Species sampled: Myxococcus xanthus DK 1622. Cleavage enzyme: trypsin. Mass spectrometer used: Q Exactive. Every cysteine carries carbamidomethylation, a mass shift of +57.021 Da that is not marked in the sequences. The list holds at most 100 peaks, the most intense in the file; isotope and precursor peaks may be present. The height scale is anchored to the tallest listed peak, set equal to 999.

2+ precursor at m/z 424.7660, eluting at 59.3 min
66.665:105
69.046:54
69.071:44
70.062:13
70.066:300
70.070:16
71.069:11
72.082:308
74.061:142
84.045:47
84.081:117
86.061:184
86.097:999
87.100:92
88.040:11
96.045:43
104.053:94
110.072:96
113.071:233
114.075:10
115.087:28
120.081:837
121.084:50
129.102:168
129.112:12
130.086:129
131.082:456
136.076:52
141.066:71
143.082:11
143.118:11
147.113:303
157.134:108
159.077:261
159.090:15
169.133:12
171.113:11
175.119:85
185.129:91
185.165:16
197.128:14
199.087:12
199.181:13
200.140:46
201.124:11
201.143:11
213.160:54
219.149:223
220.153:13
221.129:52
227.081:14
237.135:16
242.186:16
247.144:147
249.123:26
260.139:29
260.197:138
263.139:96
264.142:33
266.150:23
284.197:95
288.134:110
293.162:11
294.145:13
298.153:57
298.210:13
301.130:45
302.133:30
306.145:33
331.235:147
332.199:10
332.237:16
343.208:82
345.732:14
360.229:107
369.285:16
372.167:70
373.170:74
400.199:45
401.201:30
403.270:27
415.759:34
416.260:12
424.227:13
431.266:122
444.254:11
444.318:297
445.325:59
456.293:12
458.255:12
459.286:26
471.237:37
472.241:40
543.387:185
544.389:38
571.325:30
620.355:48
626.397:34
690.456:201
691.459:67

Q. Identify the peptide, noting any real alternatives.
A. GTFVLAIK, 0.99

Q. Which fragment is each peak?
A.
- immonium L/I, 86.097
- immonium F, 120.081
- a2, 131.082
- immonium V, 72.082
- y1, 147.113
- y4, 444.318
- b2, 159.077
- int FV-CO, 219.149
- y6, 690.456
- y5, 543.387
- y1-H2O, 129.102
- y3, 331.235
- int FV, 247.144
- immonium T, 74.061
- y2, 260.197
- y1-NH3, 130.086
- int FVLA, 431.266
- immonium K-NH3, 84.081
- b3-H2O, 288.134
- int LA-CO, 157.134
- int FVL, 360.229
- int VLA, 284.197
- immonium L/I isotope, 87.100
- int LA, 185.129
- b2-H2O, 141.066
- y6 isotope, 691.459
- y4 isotope, 445.325
- int VL, 213.160
- int TF-CO, 221.129
- immonium F isotope, 121.084
- y5 isotope, 544.389
- precursor-H2O^2, 415.759
- b3, 306.145
- b6-H2O, 571.325
- int TF, 249.123
- y3 isotope, 332.237
- y2-H2O, 242.186
- int VL-CO, 185.165
- y6^2, 345.732
- int FV-CO isotope, 220.153
- int LAI, 298.210
- precursor-H2O^2 isotope, 416.260

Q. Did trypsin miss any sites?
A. Zero.